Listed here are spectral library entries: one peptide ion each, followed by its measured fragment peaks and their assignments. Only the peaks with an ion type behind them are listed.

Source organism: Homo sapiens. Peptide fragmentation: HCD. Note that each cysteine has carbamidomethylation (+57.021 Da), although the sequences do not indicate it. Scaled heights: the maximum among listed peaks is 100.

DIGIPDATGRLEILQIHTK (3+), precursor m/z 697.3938
110.072 <14> Imm-H
201.124 <100> a2
213.087 <5> PD internal
229.119 <63> b2
239.115 <10> HT internal
248.161 <6> y2
251.151 <4> IH internal
286.141 <93> b3
367.210 <11> y3-H2O
371.230 <15> a4
385.221 <15> y3
399.225 <6> b4
498.306 <5> y4
731.428 <6> y13-H2O++
731.933 <8> y13-H2O++ 13C
739.451 <4> y6
740.439 <23> y13++
837.473 <18> y15-H2O++
846.478 <61> y15++
931.532 <10> y17++
Conf.: 99%

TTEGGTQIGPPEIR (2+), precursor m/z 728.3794
101.072 <9> Imm-Q
175.109 <14> a2
175.120 <15> y1
185.093 <24> b2-H2O
203.104 <31> b2
216.099 <6> GGT internal
231.099 <50> TE internal
288.204 <14> y2
314.136 <12> b3-H2O
611.354 <39> y5
657.287 <9> b7-H2O
668.376 <100> y6
770.371 <7> b8-H2O
781.460 <38> y7
909.522 <18> y8
1010.569 <10> y9
1067.588 <13> y10
1124.613 <30> y11
1253.653 <20> y12
Conf.: 99%